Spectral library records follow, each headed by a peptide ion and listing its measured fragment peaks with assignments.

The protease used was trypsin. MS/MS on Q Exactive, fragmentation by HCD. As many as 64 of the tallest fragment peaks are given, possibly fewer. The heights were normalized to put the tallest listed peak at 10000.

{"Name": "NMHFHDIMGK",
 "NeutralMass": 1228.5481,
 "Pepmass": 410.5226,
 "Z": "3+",
 "m_z": [847.413, 741.329, 721.355, 708.327, 706.388, 700.342, 679.386, 678.250, 633.323, 604.266, 572.342, 563.284, 558.294, 549.773, 537.223, 492.740, 448.260, 427.710, 424.207, 418.203, 395.233, 392.164, 387.271, 375.840, 371.167, 367.183, 339.628, 335.175, 325.187, 297.102, 285.135, 283.143, 269.109, 257.140, 248.161, 245.132, 244.166, 235.144, 218.096, 217.137, 209.104, 204.134, 201.123, 199.181, 187.108, 187.090, 186.124, 185.165, 175.119, 173.130, 170.093, 166.061, 159.113, 157.134, 147.113, 143.118, 136.076, 136.064, 130.087, 129.103, 120.081, 115.087, 110.072, 104.054],
 "height": [591, 1555, 1591, 537, 1265, 1083, 907, 967, 4060, 2134, 1235, 1087, 1810, 583, 984, 1237, 1427, 535, 732, 1056, 751, 486, 1727, 779, 3684, 1558, 542, 2096, 546, 533, 1422, 851, 1095, 551, 1304, 608, 1471, 1509, 985, 1713, 1003, 3547, 553, 1338, 1257, 1309, 1368, 2223, 3030, 903, 2615, 547, 5229, 593, 5195, 517, 5376, 519, 3831, 7183, 5781, 580, 10000, 4500],
 "assignment": ["y7", "", "", "", "", "y6", "", "", "", "", "", "y5", "", "", "internal HFHD", "y8 2+", "y4", "", "y7 2+", "", "", "", "", "", "", "", "", "y3", "", "", "", "y7 3+", "", "", "", "", "", "", "a2", "", "", "y2", "", "", "y2-NH3", "", "y2-H2O", "", "", "", "", "", "", "", "y1", "", "", "", "y1-NH3", "y1-H2O", "imm. F", "", "imm. H", "imm. M"]}
Chance of being right: 99%

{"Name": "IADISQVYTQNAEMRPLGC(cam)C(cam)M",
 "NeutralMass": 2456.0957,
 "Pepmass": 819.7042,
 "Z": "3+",
 "m_z": [1354.666, 1339.536, 1338.549, 1308.599, 1253.764, 1224.498, 1155.703, 1154.720, 1154.407, 1153.463, 1151.603, 1093.518, 1041.595, 1038.509, 1024.420, 994.443, 942.527, 893.383, 890.462, 811.433, 810.930, 777.384, 772.423, 737.276, 727.401, 709.386, 677.831, 628.334, 614.317, 597.324, 543.288, 515.248, 497.237, 484.252, 470.122, 413.242, 387.191, 385.246, 385.184, 315.167, 311.172, 310.090, 300.156, 293.064, 292.079, 257.125, 230.114, 228.135, 216.098, 201.124, 186.088, 185.129, 175.119, 158.093, 157.134, 150.059, 147.113, 136.076, 133.044, 129.103, 120.081, 110.072, 104.054, 101.072],
 "height": [1711, 1787, 3247, 1069, 1479, 2339, 1531, 2942, 1897, 5327, 1432, 1124, 3687, 2181, 5151, 2104, 5698, 3635, 1237, 3594, 1464, 1155, 5557, 5220, 4038, 1063, 2510, 2319, 2159, 1204, 1284, 1263, 1459, 2220, 1210, 2063, 1124, 3071, 2404, 2220, 1475, 10000, 9585, 1245, 2047, 1829, 1641, 1384, 2629, 3042, 3125, 3953, 1522, 1295, 3303, 3840, 1266, 5664, 4529, 1270, 2683, 1182, 2260, 2186],
 "assignment": ["", "", "y11", "", "", "y10", "", "", "", "y9", "", "", "", "", "y8", "", "", "y7", "b8", "", "", "", "", "y6", "b7", "b7-H2O", "", "b6", "", "", "", "", "", "", "y3", "b4", "internal ADIS", "a4", "", "internal SQV", "", "y2", "b3", "", "y2-H2O", "", "internal TQ", "internal QV", "internal SQ", "internal IS", "internal NA", "b2", "", "internal NA-CO", "a2", "y1", "", "imm. Y", "imm. C(cam)", "", "", "", "imm. M", "imm. Q"]}
Chance of being right: 95%

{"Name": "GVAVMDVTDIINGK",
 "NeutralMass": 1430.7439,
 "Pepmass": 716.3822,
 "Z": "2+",
 "m_z": [1275.655, 1204.608, 1128.551, 1105.556, 1088.531, 1043.477, 1042.488, 974.519, 878.426, 859.496, 793.385, 760.421, 749.428, 675.310, 659.373, 546.316, 544.348, 544.265, 488.328, 431.262, 359.176, 346.145, 327.203, 318.179, 303.171, 299.208, 289.163, 284.136, 270.182, 233.165, 231.116, 228.135, 215.139, 211.144, 204.135, 203.122, 201.123, 197.129, 187.145, 187.108, 185.128, 185.093, 183.149, 183.113, 175.119, 171.150, 171.113, 169.134, 161.075, 159.092, 157.134, 157.097, 147.113, 144.081, 143.118, 136.076, 130.087, 129.103, 120.081, 113.072, 110.072, 105.067, 104.053, 101.072],
 "height": [617, 1136, 592, 6265, 646, 682, 691, 4482, 1406, 1943, 998, 2927, 666, 786, 1113, 798, 1298, 616, 862, 2078, 920, 684, 1844, 2546, 662, 1906, 855, 720, 1287, 806, 589, 10000, 1187, 750, 1082, 720, 1251, 1180, 1343, 592, 1282, 583, 1045, 925, 1390, 636, 3098, 798, 588, 661, 1154, 4114, 1624, 580, 2568, 1846, 844, 4114, 4890, 956, 2037, 770, 1122, 959],
 "assignment": ["y12", "", "", "y10", "y10-NH3", "", "", "y9", "", "y8", "", "y7", "", "", "y6", "", "y5", "", "", "y4", "", "internal VMD", "b4", "y3", "", "a4", "", "", "internal VAV", "", "internal VM", "b3", "", "", "y2", "internal VM-CO", "internal VT", "", "", "y2-NH3", "", "", "", "internal VT-H2O", "", "", "internal VA", "", "", "", "", "b2", "y1", "", "internal VA-CO", "", "y1-NH3", "a2", "", "", "", "", "imm. M", ""]}
Chance of being right: 99%